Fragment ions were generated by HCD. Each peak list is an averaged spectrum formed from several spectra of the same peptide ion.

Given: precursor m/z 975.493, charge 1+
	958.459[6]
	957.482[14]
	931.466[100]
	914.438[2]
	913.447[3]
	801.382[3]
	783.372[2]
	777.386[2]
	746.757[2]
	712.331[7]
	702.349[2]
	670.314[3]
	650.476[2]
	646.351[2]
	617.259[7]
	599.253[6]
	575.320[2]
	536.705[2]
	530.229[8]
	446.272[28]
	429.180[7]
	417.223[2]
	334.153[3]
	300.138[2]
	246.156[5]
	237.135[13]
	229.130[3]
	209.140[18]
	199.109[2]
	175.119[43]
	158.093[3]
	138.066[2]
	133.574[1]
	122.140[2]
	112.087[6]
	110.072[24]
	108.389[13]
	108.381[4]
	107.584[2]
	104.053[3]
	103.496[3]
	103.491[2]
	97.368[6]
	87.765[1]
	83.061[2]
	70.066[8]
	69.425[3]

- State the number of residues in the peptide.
  Length: 9 residues.

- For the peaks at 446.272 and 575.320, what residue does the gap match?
  Gap 129.048: glutamate (E), residue mass 129.043.

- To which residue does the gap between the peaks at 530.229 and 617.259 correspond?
  Observed 87.030, residue mass 87.032, matched to serine (S).

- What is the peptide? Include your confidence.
  TPMAESIAR
Confidence in the match: 0.99

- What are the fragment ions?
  [(70.066, "Imm-P"), (104.053, "Imm-M"), (112.087, "Imm-R-NH3"), (175.119, "y1"), (199.109, "b2"), (246.156, "y2"), (300.138, "internal PMA"), (429.180, "internal PMAE"), (446.272, "y4"), (530.229, "b5"), (575.320, "y5"), (599.253, "b6-H2O"), (617.259, "b6"), (646.351, "y6"), (712.331, "b7-H2O"), (777.386, "y7"), (783.372, "b8-H2O"), (801.382, "b8"), (957.482, "p-H2O"), (958.459, "p-NH3")]